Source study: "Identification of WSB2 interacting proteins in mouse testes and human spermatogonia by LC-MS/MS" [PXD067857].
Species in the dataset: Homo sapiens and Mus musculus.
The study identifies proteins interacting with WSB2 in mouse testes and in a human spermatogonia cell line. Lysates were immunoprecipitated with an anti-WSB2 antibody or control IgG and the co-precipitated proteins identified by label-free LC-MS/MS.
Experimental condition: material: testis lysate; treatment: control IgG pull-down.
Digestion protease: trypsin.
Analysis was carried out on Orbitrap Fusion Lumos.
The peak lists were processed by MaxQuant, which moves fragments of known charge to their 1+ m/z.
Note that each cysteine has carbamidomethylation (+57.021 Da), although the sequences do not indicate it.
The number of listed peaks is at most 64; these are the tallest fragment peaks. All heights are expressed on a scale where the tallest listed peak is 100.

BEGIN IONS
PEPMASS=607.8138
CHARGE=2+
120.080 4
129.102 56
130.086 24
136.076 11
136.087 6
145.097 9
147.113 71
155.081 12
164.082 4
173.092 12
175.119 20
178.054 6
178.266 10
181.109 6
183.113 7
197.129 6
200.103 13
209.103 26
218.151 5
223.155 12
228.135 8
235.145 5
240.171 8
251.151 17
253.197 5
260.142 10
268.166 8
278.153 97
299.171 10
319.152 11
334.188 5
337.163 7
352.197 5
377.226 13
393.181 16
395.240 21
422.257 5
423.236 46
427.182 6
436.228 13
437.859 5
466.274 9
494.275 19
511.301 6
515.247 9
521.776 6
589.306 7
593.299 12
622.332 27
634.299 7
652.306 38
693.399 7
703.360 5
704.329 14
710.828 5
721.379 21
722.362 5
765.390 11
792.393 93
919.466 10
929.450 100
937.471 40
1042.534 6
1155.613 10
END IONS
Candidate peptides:
- ATLHAQVTDMK (99%)
Elemental formula: C51H87N15O17S | Calculated monoisotopic mass: 1213.6125 Da | Bond coverage: 8 of 10 | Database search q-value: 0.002 | Cleavage: one end was not made by the enzyme
Peak identities: 129.102 (y1-H2O), 130.086 (y1-NH3), 145.097 (a2), 147.113 (y1), 155.081 (b2-H2O), 173.092 (b2), 181.109 (internal HA-CO), 200.103 (internal AQ), 209.103 (internal HA), 223.155 (internal LH-CO), 228.135 (internal QV), 251.151 (internal LH), 260.142 (y2-H2O), 268.166 (b3-H2O), 278.153 (y2), 299.171 (internal AQV), 337.163 (internal HAQ), 352.197 (b7-H2O²⁺), 393.181 (y3), 395.240 (a4), 423.236 (b4), 436.228 (internal HAQV), 466.274 (a5), 494.275 (b5), 521.776 (y9²⁺), 593.299 (y5), 622.332 (b6), 704.329 (y6-NH3), 792.393 (y7), 919.466 (b9-H2O), 929.450 (y8), 937.471 (b9), 1042.534 (y9)